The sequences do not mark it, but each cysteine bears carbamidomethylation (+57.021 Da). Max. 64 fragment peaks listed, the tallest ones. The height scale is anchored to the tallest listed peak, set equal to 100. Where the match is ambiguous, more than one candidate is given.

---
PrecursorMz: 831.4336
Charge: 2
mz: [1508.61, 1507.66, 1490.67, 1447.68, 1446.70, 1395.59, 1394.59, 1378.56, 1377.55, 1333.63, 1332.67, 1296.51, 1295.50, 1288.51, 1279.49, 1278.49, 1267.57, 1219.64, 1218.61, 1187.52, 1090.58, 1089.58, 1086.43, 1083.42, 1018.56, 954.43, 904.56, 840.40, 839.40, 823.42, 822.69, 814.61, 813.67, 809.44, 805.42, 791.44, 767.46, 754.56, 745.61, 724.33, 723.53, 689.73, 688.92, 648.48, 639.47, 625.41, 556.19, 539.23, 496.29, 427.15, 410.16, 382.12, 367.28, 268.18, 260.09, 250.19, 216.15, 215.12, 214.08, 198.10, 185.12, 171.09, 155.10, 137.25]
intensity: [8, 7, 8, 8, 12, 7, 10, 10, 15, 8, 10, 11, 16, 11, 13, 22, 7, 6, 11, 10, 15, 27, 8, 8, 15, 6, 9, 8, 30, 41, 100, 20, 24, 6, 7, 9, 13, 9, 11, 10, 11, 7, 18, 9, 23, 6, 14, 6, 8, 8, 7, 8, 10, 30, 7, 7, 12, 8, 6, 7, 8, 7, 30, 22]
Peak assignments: {"y1 +K[Label:13C(6)15N(2)]": 155.10, "y2 +L": 268.18, "y3 +V": 367.28, "y4 +E": 496.29, "y5 +E": 625.41, "y6 +R[Label:13C(6)15N(4)]": 791.44, "y7 +L": 904.56, "y8 +N": 1018.56, "y9 +A": 1089.58, "y10 +E": 1218.61, "y11 +N": 1332.67, "y12 +N": 1446.70, "y13^2 +S": 767.46, "b2 +QS": 216.15, "b11": 1295.50, "b11^2": 648.48, "b12 +V": 1394.59, "b13 +L": 1507.66, "b13^2": 754.56, "y2-H2O": 250.19, "b2-H2O": 198.10, "b4-NH3": 427.15, "b5-NH3": 556.19, "b11-NH3": 1278.49, "b12-NH3": 1377.55, "b13-NH3": 1490.67, "a11": 1267.57, "parent-H2O^2": 822.69, "parent-NH3^2": 823.42, "y9 iso1": 1090.58, "y10 iso1": 1219.64, "b11-NH3 iso1": 1279.49, "b11 iso1": 1296.51, "y11 iso1": 1333.63, "b12-NH3 iso1": 1378.56, "b12 iso1": 1395.59, "y12 iso1": 1447.68, "b13 iso1": 1508.61}
Proposed peptides:
#1 QSNNEANLR[Label:13C(6)15N(4)]EEVLK[Label:13C(6)15N(2)]	high, 99%
Error: +1.6 ppm | Intensity explained: 66% | Bond coverage: 13 of 13 | From protein: Programmed cell death 6-interacting protein (PDCD6IP, Q8WUM4) | Location: 641-654 | Protein's organism: Homo sapiens | Measured neutral mass: 1660.853 Da

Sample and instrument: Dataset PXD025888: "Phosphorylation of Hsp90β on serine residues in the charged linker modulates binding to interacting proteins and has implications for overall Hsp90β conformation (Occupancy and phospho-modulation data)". The sample was taken from Homo sapiens. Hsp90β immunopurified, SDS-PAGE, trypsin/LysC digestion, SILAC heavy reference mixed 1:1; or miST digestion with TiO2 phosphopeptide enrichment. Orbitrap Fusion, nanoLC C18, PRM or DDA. Acquisition was done on Orbitrap Fusion. Fragment masses are of low resolution, good to about 0.5 m/z.